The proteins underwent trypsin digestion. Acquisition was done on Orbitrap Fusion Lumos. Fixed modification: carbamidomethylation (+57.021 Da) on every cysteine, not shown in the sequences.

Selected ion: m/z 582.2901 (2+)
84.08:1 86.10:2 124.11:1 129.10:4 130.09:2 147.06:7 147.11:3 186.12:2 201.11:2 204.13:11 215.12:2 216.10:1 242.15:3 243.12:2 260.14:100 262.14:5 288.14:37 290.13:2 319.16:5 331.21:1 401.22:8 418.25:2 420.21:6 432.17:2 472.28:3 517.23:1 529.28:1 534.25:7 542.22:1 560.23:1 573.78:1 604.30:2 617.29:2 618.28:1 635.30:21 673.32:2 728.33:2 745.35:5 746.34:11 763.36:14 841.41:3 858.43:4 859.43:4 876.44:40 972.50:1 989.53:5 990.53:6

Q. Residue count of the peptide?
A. Residue count: 10.

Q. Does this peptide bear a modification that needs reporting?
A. Yes, record carbamylation on the N-terminus.

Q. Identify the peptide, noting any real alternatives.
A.
* [Carbamyl]-MLLQTNTDGK - 85%
* none of these - 15%

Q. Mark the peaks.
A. 84.08 -> immonium K-17, 86.10 -> immonium L/I, 129.10 -> y1-18, 130.09 -> y1-17, 147.06 -> a1, 147.11 -> y1, 186.12 -> y2-18, 204.13 -> y2, 216.10 -> int(TN), 242.15 -> int(LQ), 260.14 -> a2, 288.14 -> b2, 319.16 -> y3, 401.22 -> b3, 420.21 -> y4, 432.17 -> int(TNTD), 517.23 -> y5-17, 529.28 -> b4, 534.25 -> y5, 573.78 -> p-17^2, 617.29 -> y6-18, 635.30 -> y6, 745.35 -> y7-18, 746.34 -> y7-17, 763.36 -> y7, 858.43 -> y8-18, 876.44 -> y8, 972.50 -> y9-17, 989.53 -> y9, 990.53 -> y9 iso1

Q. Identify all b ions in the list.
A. b2, b3 and b4.

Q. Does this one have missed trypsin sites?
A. No missed sites.

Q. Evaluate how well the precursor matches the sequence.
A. Using the theoretical m/z of 582.2899, one obtains an error of +0.4 ppm.